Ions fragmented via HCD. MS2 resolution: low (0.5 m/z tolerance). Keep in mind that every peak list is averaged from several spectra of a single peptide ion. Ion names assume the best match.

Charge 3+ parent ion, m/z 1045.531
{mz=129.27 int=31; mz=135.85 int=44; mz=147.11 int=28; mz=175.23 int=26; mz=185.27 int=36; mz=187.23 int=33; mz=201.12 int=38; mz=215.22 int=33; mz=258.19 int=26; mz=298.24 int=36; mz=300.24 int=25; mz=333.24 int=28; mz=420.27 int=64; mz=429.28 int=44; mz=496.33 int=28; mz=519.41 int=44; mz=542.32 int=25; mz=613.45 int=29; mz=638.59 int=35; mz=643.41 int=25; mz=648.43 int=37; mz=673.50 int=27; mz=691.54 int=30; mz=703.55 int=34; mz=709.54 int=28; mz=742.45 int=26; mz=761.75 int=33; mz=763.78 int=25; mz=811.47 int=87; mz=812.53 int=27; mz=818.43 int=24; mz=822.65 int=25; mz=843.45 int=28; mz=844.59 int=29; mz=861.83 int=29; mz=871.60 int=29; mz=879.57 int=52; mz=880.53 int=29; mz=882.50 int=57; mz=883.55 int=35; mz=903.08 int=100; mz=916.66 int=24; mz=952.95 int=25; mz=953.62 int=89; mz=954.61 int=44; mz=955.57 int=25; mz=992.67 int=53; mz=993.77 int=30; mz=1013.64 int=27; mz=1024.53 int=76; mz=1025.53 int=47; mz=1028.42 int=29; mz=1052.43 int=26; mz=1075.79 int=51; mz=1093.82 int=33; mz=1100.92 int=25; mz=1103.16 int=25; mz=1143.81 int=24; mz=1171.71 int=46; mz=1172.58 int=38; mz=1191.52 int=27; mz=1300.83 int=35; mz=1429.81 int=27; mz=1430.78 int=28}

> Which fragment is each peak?
m/z 129.27: y(1)-H2O
m/z 147.11: y(1)
m/z 258.19: y(2)-H2O
m/z 333.24: y(3)
m/z 420.27: y(4)
m/z 519.41: y(5)
m/z 638.59: b(7)
m/z 648.43: y(6)
m/z 691.54: b(8)-H2O
m/z 709.54: b(8)
m/z 761.75: b(16)++
m/z 811.47: y(7)
m/z 812.53: y(7) isotope
m/z 818.43: b(17)++
m/z 844.59: b(18)-H2O++
m/z 879.57: b(10)
m/z 880.53: b(10) isotope
m/z 882.50: y(8)
m/z 883.55: y(8) isotope
m/z 953.62: y(9)
m/z 954.61: y(9) isotope
m/z 992.67: b(11)
m/z 993.77: b(11) isotope
m/z 1024.53: y(10)
m/z 1025.53: y(10) isotope
m/z 1075.79: b(12)-H2O
m/z 1093.82: b(12)
m/z 1171.71: y(11)
m/z 1172.58: y(11) isotope
m/z 1300.83: y(12)
m/z 1429.81: y(13)

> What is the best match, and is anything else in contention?
1. VALGPSIAGILTPSDELAEEFAAAYEVSGEK	99%

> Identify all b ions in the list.
b7, b8, b10, b11, b12, b16 and b17.